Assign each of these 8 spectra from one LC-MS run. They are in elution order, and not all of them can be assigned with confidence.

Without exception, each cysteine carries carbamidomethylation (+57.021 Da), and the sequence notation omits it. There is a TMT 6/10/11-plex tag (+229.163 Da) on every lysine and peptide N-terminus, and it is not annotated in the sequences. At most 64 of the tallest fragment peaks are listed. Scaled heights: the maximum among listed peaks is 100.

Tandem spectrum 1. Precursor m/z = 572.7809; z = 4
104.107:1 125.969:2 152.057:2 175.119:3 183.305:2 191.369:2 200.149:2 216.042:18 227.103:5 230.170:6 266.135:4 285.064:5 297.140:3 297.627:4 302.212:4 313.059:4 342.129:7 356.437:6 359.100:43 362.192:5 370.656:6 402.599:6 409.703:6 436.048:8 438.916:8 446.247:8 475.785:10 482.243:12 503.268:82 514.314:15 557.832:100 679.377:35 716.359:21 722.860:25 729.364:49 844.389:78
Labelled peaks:
ion	m/z
y_7(2+)	514.314
y_8(2+)	557.832
y_10(2+)	722.860
y_10(3+)	482.243
b_2	446.247
b_3	503.268
b_5	729.364
b_6	844.389
int PE	227.103
int PED	342.129
imm Y(ph)	216.042
intact tag	230.170
What it could be: {"DTGPEDSY(+79.97)SSSAIHRK": "85%", "none of these": "15%"}
Theoretical neutral mass: 2287.0888 Da
Intensity explained: 68%
Neutral mass: 2287.094 Da

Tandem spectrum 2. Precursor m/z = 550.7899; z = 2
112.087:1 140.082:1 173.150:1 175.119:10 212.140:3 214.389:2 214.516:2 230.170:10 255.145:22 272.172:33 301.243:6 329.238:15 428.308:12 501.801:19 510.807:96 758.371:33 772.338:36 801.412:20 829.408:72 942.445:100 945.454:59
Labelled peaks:
ion	m/z
y_1	175.119
y_2	272.172
y_6	772.338
b_1	329.238
b_2	428.308
b_4	758.371
b_5	829.408
y_2-NH3	255.145
a_1	301.243
a_5	801.412
p-H3PO4(2+)	501.801
imm R-NH3	112.087
intact tag	230.170
What it could be: {"VVY(+79.97)SAPR": "99%"}
Theoretical neutral mass: 1099.5630 Da
Intensity explained: 52%
Neutral mass: 1099.565 Da

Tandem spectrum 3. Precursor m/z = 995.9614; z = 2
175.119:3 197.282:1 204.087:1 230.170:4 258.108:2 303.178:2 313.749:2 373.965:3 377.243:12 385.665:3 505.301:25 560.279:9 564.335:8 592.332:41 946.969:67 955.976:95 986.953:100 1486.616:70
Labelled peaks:
ion	m/z
y_1	175.119
y_2	303.178
y_4	560.279
y_11	1486.616
b_1	377.243
b_2	505.301
b_3	592.332
a_3	564.335
p-H3PO4(2+)	946.969
p-H2O(2+)	986.953
int EQ	258.108
intact tag	230.170
What it could be: {"FQSPY(+79.97)EEQLEQQR": "99%"}
Theoretical neutral mass: 1989.9036 Da
Intensity explained: 76%
Neutral mass: 1989.908 Da

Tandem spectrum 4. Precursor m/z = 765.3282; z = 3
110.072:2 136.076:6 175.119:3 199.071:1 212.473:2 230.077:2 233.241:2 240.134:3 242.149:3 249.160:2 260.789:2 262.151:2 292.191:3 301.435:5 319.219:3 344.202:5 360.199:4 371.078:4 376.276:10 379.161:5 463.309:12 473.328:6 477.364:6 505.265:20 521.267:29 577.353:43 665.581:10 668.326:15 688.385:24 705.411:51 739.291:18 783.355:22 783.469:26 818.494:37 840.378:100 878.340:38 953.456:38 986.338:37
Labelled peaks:
ion	m/z
y_1	175.119
y_2	262.151
y_5	521.267
y_7	878.340
b_3	505.265
b_4	668.326
b_5	783.355
b_6	840.378
b_7	953.456
int DN	230.077
int GLA	242.149
imm Y	136.076
What it could be: {"GSMYDGLADNYNY(+79.97)GTTSR": "90%", "GSMYDGLADNY(+79.97)NYGTTSR": "10%"}
Theoretical neutral mass: 2292.9561 Da
Intensity explained: 46%
Neutral mass: 2292.963 Da

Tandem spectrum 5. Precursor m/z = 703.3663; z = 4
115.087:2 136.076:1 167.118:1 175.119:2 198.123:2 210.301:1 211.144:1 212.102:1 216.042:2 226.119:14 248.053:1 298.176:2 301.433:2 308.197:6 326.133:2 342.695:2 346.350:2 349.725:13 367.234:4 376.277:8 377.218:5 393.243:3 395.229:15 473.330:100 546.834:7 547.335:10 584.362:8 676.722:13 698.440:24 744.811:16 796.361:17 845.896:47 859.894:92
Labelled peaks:
ion	m/z
y_1	376.277
y_2	473.330
y_4	698.440
y_4(2+)	349.725
y_5(2+)	393.243
y_8(2+)	546.834
b_12(2+)	859.894
y_3-NH3	584.362
b_10-H2O(2+)	744.811
int PQ-CO	198.123
int PL	211.144
int PQ	226.119
int PLS	298.176
int PPL	308.197
int PPLS	395.229
imm Y	136.076
imm Y(ph)	216.042
What it could be: {"MESMNRPY(+79.97)TSLVPPLSPQPK": "80%", "none of these": "20%"}
Neutral mass: 2809.436 Da

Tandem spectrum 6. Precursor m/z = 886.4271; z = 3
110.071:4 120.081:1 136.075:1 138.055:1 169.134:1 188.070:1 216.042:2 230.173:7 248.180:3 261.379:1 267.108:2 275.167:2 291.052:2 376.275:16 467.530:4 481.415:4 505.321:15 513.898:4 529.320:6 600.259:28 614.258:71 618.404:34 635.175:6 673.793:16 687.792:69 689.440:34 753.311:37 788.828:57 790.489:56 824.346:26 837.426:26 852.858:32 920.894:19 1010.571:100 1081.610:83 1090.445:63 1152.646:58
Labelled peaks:
ion	m/z
y_1	376.275
y_2	505.321
y_3	618.404
y_4	689.440
y_5	790.489
y_7	1010.571
y_8	1081.610
y_9	1152.646
b_6	1090.445
b_7(2+)	614.258
b_8(2+)	687.792
b_9(2+)	753.311
b_10(2+)	788.828
b_11(2+)	824.346
b_12(2+)	852.858
int EH	267.108
imm H	110.071
imm F	120.081
imm Y	136.075
imm Y(ph)	216.042
What it could be: {"MQQY(+79.97)TEHFMAAGYTAIEK": "99%"}
Theoretical neutral mass: 2656.2472 Da
Intensity explained: 85%
Neutral mass: 2656.259 Da

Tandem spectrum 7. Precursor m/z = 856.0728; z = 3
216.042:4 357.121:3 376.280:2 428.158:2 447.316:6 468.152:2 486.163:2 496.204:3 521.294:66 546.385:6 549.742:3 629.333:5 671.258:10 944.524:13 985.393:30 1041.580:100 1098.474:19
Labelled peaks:
ion	m/z
y_1	376.280
y_2	447.316
y_3	546.385
y_7	944.524
y_8	1041.580
y_8(2+)	521.294
b_6	985.393
b_7	1098.474
b_4-H3PO4	629.333
int LY(+79.97)	357.121
int LY(+79.97)A	428.158
int ELY(+79.97)-H2O	468.152
int ELY(+79.97)	486.163
int PPDAD	496.204
imm Y(ph)	216.042
What it could be: {"ACS(+79.97)VEELY(+79.97)AIPPDADVAK": "90%"}
Theoretical neutral mass: 2565.1881 Da
Intensity explained: 95%
Neutral mass: 2565.197 Da

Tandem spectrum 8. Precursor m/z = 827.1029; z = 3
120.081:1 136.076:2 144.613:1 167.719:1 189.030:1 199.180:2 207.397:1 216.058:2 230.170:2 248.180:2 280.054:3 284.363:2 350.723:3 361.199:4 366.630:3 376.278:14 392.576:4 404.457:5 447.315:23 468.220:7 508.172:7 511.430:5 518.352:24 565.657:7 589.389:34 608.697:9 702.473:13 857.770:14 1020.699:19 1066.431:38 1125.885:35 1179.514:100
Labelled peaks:
ion	m/z
y_1	376.278
y_2	447.315
y_3	518.352
y_4	589.389
y_5	702.473
b_6	1066.431
b_7	1179.514
imm Y	136.076
intact tag	230.170
What it could be: {"SYDY(+79.97)DLIIIGGGSGGLAAAK": "60%", "SY(+79.97)DYDLIIIGGGSGGLAAAK": "30%"}
Neutral mass: 2478.287 Da

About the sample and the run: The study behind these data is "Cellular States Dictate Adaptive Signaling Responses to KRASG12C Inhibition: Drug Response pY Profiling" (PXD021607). Sample origin: Homo sapiens. Sample details: material: KRAS G12C lung cancer cell lines; genotype: KRAS G12C; extract: phosphotyrosine peptide enrichment (anti-pY-1000 and IMAC). Protein digestion was performed with trypsin. For these measurements the instrument was Q Exactive.